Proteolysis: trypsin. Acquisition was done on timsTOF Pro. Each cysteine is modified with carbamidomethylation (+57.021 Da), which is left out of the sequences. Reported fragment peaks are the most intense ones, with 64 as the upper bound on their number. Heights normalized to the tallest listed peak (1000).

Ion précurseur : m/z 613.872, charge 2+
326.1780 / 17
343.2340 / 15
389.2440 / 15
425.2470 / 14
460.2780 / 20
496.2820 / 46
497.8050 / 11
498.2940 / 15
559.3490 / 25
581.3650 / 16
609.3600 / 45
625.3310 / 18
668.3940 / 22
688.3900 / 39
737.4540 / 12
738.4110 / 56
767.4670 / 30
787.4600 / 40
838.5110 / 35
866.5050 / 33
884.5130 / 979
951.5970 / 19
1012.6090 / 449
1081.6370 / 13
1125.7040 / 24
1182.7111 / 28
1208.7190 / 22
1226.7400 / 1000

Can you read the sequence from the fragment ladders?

Since the precursor at m/z 613.872 has charge 2+, its neutral mass is 1225.729 Da.

y series (read from the C-terminus; start 19.018, water plus a proton):
y ion 389.2440: +370.2262 = a stretch that the mass alone does not identify
y ion 460.2780: +71.0340 = A
y ion 559.3490: +99.0710 = V
y ion 688.3900: +129.0410 = E
y ion 787.4600: +99.0700 = V
y ion 884.5130: +97.0530 = P
y ion 1012.6090: +128.0960 = K
y ion 1125.7040: +113.0950 = L/I
Step from the last y ion to MH+: 101.03 = T

b ions: N-terminus first, starting mass one proton (1.007):
b ion 343.2340: +342.2267 = a stretch that the mass alone does not identify
b ion 668.3940: +325.1600 = a stretch that the mass alone does not identify
b ion 767.4670: +99.0730 = V
b ion 838.5110: +71.0440 = A
b ion 951.5970: +113.0860 = L/I
Difference between MH+ less water and the last b ion: 257.13 = a gap that could be A + W, or E + K, or R + T

Result: TLKPVEVAL[gap 257.13], incomplete where a mass is shown. Any L could be I.

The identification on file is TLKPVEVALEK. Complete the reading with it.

257.13 Da is EK, whose residues add up to 257.138.
Its calculated mass is 1225.728 Da, and the precursor gives 1225.729.

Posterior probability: 0.99
Explained peaks: 343.2340: b3 | 389.2440: y3 | 460.2780: y4 | 496.2820: internal-PVEVA | 497.8050: y9-H2O^2+ | 498.2940: y9-NH3^2+ | 559.3490: y5 | 609.3600: internal-PVEVAL | 668.3940: b6 | 688.3900: y6 | 767.4670: b7 | 787.4600: y7 | 838.5110: b8 | 866.5050: y8-H2O | 884.5130: y8 | 951.5970: b9 | 1012.6090: y9 | 1125.7040: y10 | 1226.7400: parent